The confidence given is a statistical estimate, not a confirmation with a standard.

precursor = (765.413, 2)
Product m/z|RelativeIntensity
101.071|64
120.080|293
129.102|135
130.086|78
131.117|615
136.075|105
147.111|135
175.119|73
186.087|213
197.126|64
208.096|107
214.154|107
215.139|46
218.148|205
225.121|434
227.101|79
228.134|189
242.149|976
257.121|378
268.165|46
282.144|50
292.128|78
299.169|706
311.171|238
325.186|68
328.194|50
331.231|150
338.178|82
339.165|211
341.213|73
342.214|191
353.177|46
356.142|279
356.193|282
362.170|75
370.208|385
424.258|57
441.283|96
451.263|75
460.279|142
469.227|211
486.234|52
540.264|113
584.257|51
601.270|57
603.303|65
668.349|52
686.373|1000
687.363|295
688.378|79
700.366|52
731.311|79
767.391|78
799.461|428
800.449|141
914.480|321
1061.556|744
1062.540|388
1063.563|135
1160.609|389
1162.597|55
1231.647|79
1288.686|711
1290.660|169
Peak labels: y1 +K = 147.11; y2 +A = 218.15; y3 +I = 331.23; y4 +E = 460.28; y6 +PE = 686.37; y7 +L = 799.46; y8 +D = 914.48; y9 +F = 1061.56; y10 +V = 1160.61; y11 +A = 1231.65; y12 +G = 1288.69; b2 +IQ = 242.15; b3 +G = 299.17; b4 +A = 370.21; y1-18 = 129.10; y1-17 = 130.09; y6-18 = 668.35; y13-17^2 = 700.37; b2-17 = 225.12; b3-17 = 282.14; b4-17 = 353.18; b5-18 = 451.26; a2 = 214.15; a4 = 342.21; internal QG = 186.09; internal PE = 227.10; internal GAV = 228.13; internal QGA = 257.12; internal PEE = 356.14; internal QGAV = 356.19; internal VFD = 362.17; internal LPEE = 469.23; internal PEEIA = 540.26; imm Q = 101.07; imm F = 120.08
Match: IQGAVFDLPEEIAK
Certainty: 99%
Runners-up: none
Modified residues: none; Formula: C70H112N16O22; Intensity explained: 73%; Bond coverage: 11 of 13; Precursor neutral mass: 1528.811 Da; Order not fixed by the main ion series: I1-Q2, P9-E10

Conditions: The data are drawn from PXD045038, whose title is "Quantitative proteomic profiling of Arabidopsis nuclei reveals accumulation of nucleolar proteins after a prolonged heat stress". The analysed material came from Arabidopsis thaliana. The study asks how heat stress changes the nuclear proteome of Arabidopsis seedlings. Nuclei were isolated from 15-day-old Col-0 seedlings at 22 °C, after 37 °C for 4 h or 24 h, and after 24 h recovery at 22 °C, with three biological replicates each, and analysed by label-free quantification. Experimental condition: strain: Col-0; material: seedling nuclei; time: 15-day-old seedlings; medium: MS medium with 1% sucrose; extract: nuclear protein extract. Proteolysis was carried out with trypsin. Recorded on Q Exactive Plus.